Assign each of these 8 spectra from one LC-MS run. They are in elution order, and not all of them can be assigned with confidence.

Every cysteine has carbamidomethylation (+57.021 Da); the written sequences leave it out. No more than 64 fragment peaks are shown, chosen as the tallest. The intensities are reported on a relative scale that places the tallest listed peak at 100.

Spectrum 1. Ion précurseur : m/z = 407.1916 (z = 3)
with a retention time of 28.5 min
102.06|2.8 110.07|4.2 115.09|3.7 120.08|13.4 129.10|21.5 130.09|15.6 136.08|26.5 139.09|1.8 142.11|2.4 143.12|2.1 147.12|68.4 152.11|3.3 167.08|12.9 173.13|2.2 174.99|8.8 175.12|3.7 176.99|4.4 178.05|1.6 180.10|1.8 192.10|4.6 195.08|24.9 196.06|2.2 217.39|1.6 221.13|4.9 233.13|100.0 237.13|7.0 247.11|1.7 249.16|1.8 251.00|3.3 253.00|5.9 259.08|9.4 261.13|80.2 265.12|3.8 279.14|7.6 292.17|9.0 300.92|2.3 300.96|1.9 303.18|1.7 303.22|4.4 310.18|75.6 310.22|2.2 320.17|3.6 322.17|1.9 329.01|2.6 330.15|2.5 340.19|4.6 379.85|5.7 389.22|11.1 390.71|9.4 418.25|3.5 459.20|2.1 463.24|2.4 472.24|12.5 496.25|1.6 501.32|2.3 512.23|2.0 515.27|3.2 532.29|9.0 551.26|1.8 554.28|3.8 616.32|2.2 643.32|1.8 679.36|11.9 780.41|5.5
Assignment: EM[Oxidation]YTFNDRK
Match confidence: high
Elemental formula: C52H78N14O18S; Calculated mass: 1218.5339 Da; Explained intensity: 34%; Cleavages seen: 7 of 8
Identified fragments:
102.06 a1
120.08 imm F
129.10 y1-18
130.09 y1-17
136.08 imm Y
147.12 y1
152.11 y2(2+)
259.08 b2-18
303.22 y2
340.19 y5(2+)
390.71 y6(2+)
418.25 y3
463.24 y7-18(2+)
472.24 y7(2+)
515.27 y4-17
532.29 y4
679.36 y5
780.41 y6

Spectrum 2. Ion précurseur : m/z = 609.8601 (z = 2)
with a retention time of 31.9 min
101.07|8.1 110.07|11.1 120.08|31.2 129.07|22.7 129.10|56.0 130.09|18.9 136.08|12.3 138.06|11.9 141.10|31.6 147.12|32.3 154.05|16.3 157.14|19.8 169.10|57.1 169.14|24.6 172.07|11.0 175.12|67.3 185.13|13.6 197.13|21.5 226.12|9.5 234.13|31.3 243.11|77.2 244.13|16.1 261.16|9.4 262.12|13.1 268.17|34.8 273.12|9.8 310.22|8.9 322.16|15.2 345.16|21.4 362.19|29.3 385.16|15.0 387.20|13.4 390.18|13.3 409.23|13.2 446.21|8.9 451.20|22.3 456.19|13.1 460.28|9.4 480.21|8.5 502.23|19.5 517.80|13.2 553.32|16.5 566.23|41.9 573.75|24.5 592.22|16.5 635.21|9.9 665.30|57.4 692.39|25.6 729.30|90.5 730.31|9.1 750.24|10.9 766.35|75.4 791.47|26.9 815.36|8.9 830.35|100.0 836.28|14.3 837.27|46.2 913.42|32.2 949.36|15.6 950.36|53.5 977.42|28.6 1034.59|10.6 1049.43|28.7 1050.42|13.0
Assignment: LADKVTETTLK
Match confidence: fairly high
Elemental formula: C53H95N13O19; Calculated mass: 1217.6867 Da; Explained intensity: 15%; Cleavages seen: 6 of 10
Identified fragments:
129.10 y1-18
130.09 y1-17
147.12 y1
157.14 a2
185.13 b2
460.28 y8(2+)
517.80 y9(2+)
553.32 y10(2+)
692.39 y6
791.47 y7
1034.59 y9
Further peaks fit a co-eluting peptide: AGNFTYDEM[Oxidation]R (2+), giving b2 129.07, y1 175.12, b3 243.11, y2 322.16, b4 390.18, y3 451.20, y4 566.23, y5 729.30, y6 830.35, y7 977.42

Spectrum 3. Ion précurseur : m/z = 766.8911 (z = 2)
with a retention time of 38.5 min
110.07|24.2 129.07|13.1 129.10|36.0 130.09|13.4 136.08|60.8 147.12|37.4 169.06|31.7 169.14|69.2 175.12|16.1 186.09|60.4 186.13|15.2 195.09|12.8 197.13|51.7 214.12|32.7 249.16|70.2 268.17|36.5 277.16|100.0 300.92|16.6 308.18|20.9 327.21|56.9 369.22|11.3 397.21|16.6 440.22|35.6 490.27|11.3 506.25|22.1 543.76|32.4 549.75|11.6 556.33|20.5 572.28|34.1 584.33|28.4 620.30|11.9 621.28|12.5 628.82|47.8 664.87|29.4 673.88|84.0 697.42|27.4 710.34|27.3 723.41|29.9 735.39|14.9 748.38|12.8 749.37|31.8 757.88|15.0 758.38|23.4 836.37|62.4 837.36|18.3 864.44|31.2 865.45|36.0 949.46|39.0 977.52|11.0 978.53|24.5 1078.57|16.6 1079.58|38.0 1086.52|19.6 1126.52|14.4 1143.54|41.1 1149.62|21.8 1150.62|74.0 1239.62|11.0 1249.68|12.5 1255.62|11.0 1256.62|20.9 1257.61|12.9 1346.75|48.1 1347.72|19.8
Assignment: IYLGHLSQDNNMK
Match confidence: high
Elemental formula: C66H105N19O21S; Calculated mass: 1531.7453 Da; Explained intensity: 45%; Cleavages seen: 10 of 12
Identified fragments:
110.07 imm H
129.10 y1-18
130.09 y1-17
136.08 imm Y
147.12 y1
249.16 a2
277.16 b2
308.18 int. LGH
506.25 y4
543.76 y9(2+)
556.33 a5
572.28 y10(2+)
584.33 b5
620.30 y11-17(2+)
621.28 y5
628.82 y11(2+)
697.42 b6
710.34 y12(2+)
757.88 parent-18(2+)
758.38 parent-17(2+)
836.37 y7
949.46 y8
1086.52 y9
1126.52 y10-17
1143.54 y10
1255.62 b11
1256.62 y11

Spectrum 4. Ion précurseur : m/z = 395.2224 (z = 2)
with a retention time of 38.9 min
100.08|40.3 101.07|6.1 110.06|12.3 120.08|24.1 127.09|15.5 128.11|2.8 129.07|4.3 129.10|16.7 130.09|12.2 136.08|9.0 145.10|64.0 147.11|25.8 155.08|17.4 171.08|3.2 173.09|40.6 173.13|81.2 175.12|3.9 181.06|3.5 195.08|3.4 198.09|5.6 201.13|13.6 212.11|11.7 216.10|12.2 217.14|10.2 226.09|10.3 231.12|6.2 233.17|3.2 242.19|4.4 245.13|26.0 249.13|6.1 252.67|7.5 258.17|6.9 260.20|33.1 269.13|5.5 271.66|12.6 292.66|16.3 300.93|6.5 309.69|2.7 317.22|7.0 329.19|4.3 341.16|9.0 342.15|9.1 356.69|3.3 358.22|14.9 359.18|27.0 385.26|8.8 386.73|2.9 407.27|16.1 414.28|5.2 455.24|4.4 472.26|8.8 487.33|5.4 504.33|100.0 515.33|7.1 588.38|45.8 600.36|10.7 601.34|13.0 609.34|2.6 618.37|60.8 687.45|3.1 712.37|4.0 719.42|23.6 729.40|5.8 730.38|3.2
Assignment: AGFEPLR
Match confidence: medium
Identified fragments:
101.07 a2
120.08 imm F
129.07 b2
175.12 y1
385.26 y3

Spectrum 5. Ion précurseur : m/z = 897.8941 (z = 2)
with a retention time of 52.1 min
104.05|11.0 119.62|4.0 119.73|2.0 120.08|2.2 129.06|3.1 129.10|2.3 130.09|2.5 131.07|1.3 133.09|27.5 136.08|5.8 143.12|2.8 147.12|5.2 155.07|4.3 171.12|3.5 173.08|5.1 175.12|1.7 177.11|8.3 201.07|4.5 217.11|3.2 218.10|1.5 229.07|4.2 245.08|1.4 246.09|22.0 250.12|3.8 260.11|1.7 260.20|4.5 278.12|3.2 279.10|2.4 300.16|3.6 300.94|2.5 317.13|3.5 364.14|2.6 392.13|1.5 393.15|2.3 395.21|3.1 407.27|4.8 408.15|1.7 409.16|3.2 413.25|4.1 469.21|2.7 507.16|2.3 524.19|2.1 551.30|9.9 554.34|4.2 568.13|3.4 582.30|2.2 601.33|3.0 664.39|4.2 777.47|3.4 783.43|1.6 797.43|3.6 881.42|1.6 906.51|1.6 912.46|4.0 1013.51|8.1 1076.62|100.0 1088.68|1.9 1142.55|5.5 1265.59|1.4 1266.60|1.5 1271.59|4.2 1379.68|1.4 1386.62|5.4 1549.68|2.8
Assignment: MNYDEETDNEFFLK
Match confidence: high
Elemental formula: C79H111N17O29S; Calculated mass: 1793.7454 Da; Explained intensity: 32%; Cleavages seen: 11 of 13
Identified fragments:
104.05 imm M
120.08 imm F
129.10 y1-18
130.09 y1-17
136.08 imm Y
147.12 y1
218.10 a2
229.07 b2-17
246.09 b2
260.20 y2
392.13 b3-17
393.15 int. NYD
407.27 y3
408.15 int. YDE
409.16 b3
507.16 b4-17
524.19 b4
554.34 y4
797.43 y6
912.46 y7
1013.51 y8
1142.55 y9
1271.59 y10
1386.62 y11
1549.68 y12

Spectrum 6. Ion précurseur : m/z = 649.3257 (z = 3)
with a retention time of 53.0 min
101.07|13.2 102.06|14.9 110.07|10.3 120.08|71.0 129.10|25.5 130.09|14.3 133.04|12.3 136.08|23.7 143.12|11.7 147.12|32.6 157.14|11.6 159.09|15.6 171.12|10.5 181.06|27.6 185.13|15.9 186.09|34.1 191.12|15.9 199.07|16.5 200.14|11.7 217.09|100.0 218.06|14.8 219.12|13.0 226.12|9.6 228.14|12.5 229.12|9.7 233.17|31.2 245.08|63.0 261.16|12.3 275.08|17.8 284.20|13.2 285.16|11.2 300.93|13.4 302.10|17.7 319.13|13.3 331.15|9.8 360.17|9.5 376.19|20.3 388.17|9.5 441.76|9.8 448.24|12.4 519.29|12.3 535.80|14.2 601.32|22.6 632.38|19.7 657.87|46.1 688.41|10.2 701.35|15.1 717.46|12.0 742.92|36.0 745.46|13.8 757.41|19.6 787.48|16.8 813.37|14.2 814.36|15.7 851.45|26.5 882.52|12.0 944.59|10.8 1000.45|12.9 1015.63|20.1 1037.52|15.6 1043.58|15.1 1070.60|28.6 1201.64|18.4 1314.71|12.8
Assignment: DEGCGILMSTHILATAEK
Match confidence: high
Elemental formula: C81H136N22O29S2; Calculated mass: 1944.9285 Da; Explained intensity: 48%; Cleavages seen: 11 of 17
Identified fragments:
102.06 imm E
110.07 imm H
129.10 y1-18
130.09 y1-17
133.04 imm C(cam)
147.12 y1
217.09 a2
245.08 b2
275.08 int. GCG
284.20 int. GIL
302.10 b3
331.15 int. CGI
388.17 int. GCGI
441.76 y8(2+)
448.24 y4
519.29 y5
535.80 y10(2+)
601.32 y11(2+)
657.87 y12(2+)
742.92 y14(2+)
745.46 y7
851.45 y16(2+)
882.52 y8
1070.60 y10
1201.64 y11
1314.71 y12

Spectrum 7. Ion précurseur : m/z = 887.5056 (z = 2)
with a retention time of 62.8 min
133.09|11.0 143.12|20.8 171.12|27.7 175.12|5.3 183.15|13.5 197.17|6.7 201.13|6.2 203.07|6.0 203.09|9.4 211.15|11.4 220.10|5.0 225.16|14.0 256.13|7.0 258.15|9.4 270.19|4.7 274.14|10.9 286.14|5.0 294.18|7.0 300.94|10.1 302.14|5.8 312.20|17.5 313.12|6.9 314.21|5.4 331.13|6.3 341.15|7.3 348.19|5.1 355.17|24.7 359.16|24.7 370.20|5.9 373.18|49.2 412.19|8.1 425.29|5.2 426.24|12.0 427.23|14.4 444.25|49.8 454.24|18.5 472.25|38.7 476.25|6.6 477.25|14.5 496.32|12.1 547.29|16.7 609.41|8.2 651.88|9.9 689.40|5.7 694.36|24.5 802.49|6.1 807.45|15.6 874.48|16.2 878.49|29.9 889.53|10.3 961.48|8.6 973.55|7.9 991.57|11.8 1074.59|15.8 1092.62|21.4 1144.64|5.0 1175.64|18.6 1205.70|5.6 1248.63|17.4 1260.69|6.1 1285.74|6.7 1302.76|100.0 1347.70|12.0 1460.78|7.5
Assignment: GLSDVPITIAIFAQNSK
Match confidence: high
Elemental formula: C80H132N20O25; Calculated mass: 1772.9672 Da; Explained intensity: 63%; Cleavages seen: 13 of 16
Identified fragments:
143.12 a2
171.12 b2
183.15 int. PI-28
201.13 int. LS
203.07 int. SD
211.15 int. PI
258.15 b3
294.18 int. PIT-18
302.14 int. SDV
312.20 int. PIT
348.19 y3
355.17 b4-18
373.18 b4
444.25 a5
454.24 b5-18
472.25 b5
476.25 y4
496.32 int. PITIA
547.29 y5
609.41 int. PITIAI
651.88 y12(2+)
694.36 y6
807.45 y7
878.49 y8
991.57 y9
1092.62 y10
1205.70 y11
1285.74 y12-17
1302.76 y12
Further peaks fit a co-eluting peptide: MALGDLTTVTEDLQIR (2+), giving y1 175.12, b2 203.09, y7 874.48, y8 973.55, y9 1074.59, y10 1175.64, y13 1460.78

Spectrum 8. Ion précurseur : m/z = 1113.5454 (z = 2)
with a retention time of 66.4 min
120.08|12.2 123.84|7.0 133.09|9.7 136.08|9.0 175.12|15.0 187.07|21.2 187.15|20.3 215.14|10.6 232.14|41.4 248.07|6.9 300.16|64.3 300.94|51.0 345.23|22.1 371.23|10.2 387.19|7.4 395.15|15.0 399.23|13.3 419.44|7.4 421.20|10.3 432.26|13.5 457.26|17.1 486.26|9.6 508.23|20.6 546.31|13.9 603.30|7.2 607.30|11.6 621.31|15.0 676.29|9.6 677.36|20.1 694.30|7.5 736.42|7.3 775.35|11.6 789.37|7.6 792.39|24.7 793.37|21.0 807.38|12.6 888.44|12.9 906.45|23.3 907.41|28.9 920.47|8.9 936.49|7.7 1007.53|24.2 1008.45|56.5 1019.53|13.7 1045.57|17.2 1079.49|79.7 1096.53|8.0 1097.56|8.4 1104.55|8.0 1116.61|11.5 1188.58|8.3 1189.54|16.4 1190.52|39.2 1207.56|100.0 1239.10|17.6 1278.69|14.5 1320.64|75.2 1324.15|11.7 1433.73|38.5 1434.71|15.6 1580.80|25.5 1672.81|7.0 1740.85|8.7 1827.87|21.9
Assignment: GELVSCFLIQATDDMNSIGR
Match confidence: high
Elemental formula: C93H152N26O33S2; Calculated mass: 2225.0457 Da; Explained intensity: 69%; Cleavages seen: 17 of 19
Identified fragments:
120.08 imm F
175.12 y1
187.07 b2
232.14 y2
248.07 int. SC
300.16 b3
345.23 y3
371.23 a4
395.15 int. SCF
399.23 b4
421.20 int. CFL
432.26 y4
486.26 b5
508.23 int. SCFL
546.31 y5
775.35 b7-18
792.39 y7
793.37 b7
888.44 b8-18
906.45 b8
907.41 y8
1008.45 y9
1019.53 b9
1079.49 y10
1189.54 y11-18
1190.52 y11-17
1207.56 y11
1320.64 y12
1433.73 y13
1434.71 b13
1580.80 y14
1827.87 y16

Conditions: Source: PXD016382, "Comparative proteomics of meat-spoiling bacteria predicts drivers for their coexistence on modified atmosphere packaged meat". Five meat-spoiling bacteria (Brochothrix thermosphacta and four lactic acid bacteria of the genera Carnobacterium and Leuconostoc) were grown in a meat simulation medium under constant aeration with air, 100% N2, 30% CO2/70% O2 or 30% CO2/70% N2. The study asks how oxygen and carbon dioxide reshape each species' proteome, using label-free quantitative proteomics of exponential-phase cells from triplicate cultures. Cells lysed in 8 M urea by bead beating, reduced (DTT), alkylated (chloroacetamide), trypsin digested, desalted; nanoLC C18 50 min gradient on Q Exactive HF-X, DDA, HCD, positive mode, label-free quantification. Conditions of this sample: material: bacterial cells; medium: meat simulation medium; time: exponential growth phase. Enzyme: trypsin. Data were collected with HCD fragmentation on Q Exactive HF-X.